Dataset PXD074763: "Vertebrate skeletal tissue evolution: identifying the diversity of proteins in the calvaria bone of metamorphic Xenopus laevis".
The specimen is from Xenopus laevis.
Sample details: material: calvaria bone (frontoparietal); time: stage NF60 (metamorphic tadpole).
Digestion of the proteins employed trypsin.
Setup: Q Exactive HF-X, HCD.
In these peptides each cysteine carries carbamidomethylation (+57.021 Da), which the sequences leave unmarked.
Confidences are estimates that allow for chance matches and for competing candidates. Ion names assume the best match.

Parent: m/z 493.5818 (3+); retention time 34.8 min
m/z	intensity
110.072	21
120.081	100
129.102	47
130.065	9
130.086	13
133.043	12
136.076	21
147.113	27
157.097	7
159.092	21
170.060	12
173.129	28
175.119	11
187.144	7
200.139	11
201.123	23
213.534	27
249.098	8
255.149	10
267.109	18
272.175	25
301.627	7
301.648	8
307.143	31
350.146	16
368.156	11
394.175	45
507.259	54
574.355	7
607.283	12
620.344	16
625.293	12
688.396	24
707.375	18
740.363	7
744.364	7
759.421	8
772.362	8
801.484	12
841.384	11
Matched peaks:
- y1 +K, 147.113
- y2 +C, 307.143
- y3 +S, 394.175
- y4 +L, 507.259
- y5 +L, 620.344
- y6 +S, 707.375
- b2 +EH, 267.109
- b3 +T, 368.156
- b6 +ISG, 625.293
- b7 +F, 772.362
- y1-H2O, 129.102
- y1-NH3, 130.086
- b2-H2O, 249.098
- b3-H2O, 350.146
- b6-H2O, 607.283
- b8-H2O, 841.384
- a7, 744.364
- int(IS-CO), 173.129
- int(IS), 201.123
- H immonium, 110.072
- F immonium, 120.081
- C(cam) immonium, 133.043
Rank 1: EHTISGFSLLSCK
Confidence: 99%
Lower-ranked matches: none
Calculated mass: 1477.7235 Da
Mass error: +0.0 ppm
Matched intensity: 70%
Protein: Plasma kallikrein B1 isoform X1 (klkb1.L, A0A8J1M5A3)
Observed mass: 1477.724 Da
Stretches of unproven order: E1-H2, I4-G6